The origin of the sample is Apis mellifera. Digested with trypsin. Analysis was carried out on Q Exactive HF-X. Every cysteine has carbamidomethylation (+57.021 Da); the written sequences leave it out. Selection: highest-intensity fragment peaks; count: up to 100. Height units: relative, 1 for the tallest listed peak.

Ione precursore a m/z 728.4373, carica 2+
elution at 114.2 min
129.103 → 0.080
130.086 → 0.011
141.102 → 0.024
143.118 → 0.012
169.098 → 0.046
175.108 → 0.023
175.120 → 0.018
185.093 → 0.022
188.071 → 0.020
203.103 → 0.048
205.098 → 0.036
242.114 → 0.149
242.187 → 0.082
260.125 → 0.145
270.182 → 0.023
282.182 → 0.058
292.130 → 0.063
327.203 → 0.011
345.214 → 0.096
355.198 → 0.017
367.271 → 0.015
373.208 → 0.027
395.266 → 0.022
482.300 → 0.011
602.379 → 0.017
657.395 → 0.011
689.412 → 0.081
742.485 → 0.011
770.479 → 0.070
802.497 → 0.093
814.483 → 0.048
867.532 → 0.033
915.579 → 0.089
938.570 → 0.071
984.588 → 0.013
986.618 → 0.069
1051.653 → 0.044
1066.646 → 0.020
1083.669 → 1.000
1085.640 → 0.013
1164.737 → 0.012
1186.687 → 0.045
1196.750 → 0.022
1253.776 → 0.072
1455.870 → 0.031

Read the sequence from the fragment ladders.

The precursor m/z of 728.4373 at charge 2+ translates to a neutral mass of 1454.860 Da.

y series, C-terminal residue first, counted from water plus a proton (19.018):
y1 175.120: +156.102 = R
y? 602.379: +427.259 = an unread stretch
y? 689.412: +87.033 = S
y? 802.497: +113.085 = L/I
y? 915.579: +113.082 = L/I
y? 986.618: +71.039 = A
y? 1083.669: +97.051 = P
y? 1196.750: +113.081 = L/I
y? 1253.776: +57.026 = G
Step from the last y ion to MH+: 202.09 = a gap that could be A + M, or T + T

b ladder from the N-terminus, baseline proton = 1.007:
b2 203.103: +202.096 = a gap that could be A + M, or T + T
b3 260.125: +57.022 = G
b4 373.208: +113.083 = L/I

Sequence with mass gaps: <202.096>GLPALLS<427.259>R. Mass does not tell L from I, so L stands for either.

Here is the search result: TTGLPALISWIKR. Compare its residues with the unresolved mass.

- TT: calculated 202.095, observed 202.096
- WIK: calculated 427.258, observed 427.259
The whole peptide comes to 1454.861 Da, against 1454.860 measured.

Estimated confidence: confident, 99%
Fragment annotation: 141.102: int. PA-CO; 169.098: int. PA; 175.108: a2; 175.120: y1; 185.093: b2-H2O; 203.103: b2; 242.114: b3-H2O; 242.187: int. IK; 260.125: b3; 282.182: int. LPA; 345.214: a4; 355.198: b4-H2O; 373.208: b4; 395.266: int. LPAL; 482.300: int. PALIS; 602.379: y4; 689.412: y5; 802.497: y6; 915.579: y7; 986.618: y8; 1066.646: y9-NH3; 1083.669: y9; 1196.750: y10; 1253.776: y11; 1455.870: p